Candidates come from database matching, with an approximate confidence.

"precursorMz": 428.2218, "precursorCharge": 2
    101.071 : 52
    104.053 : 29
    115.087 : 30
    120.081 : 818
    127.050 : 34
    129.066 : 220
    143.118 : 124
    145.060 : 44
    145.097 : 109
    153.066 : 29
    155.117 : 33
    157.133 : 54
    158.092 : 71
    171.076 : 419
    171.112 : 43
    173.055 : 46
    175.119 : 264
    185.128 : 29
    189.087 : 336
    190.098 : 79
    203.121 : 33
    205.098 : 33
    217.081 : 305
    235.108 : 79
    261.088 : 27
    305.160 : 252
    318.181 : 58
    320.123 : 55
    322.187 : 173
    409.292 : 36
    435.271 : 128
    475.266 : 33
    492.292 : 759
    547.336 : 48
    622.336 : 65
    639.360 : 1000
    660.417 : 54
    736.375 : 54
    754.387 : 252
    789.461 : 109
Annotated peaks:
y5	639.36
imm F	120.08
y4	492.29
a2	189.09
b2	217.08
y1	175.12
y2-NH3	305.16
y6	754.39
y2	322.19
y3	435.27
int(GI-CO)	143.12
y1-NH3	158.09
y5-NH3	622.34
int(FGI)	318.18
int(DFG)	320.12
y6-H2O	736.38
int(GI)	171.11
int(FG)	205.10
y4-NH3	475.27
Putative IDs:
#1 TDFGIFR (99%)
Error: +0.5 ppm
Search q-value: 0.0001
Species: Homo sapiens
Order not fixed by the main ion series: none

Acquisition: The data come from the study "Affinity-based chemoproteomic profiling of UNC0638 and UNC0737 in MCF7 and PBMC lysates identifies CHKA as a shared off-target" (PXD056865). The sample derives from Homo sapiens. Affinity-based chemoproteomics was used to find protein targets of the G9a/GLP inhibitor UNC0638 and its inactive control UNC0737. A biotinylated UNC0638 analogue on streptavidin beads enriched binders from MCF7 or PBMC lysates pre-incubated with DMSO, UNC0638 or UNC0737 as competitors. The sample: strain: MCF7; material: whole cell lysate; extract: affinity pull-down on immobilised UNC0965 (biotinylated UNC0638). Proteins were cut into peptides with trypsin. Run on Q Exactive. Charge deconvolution was applied to those fragments whose charge was readable.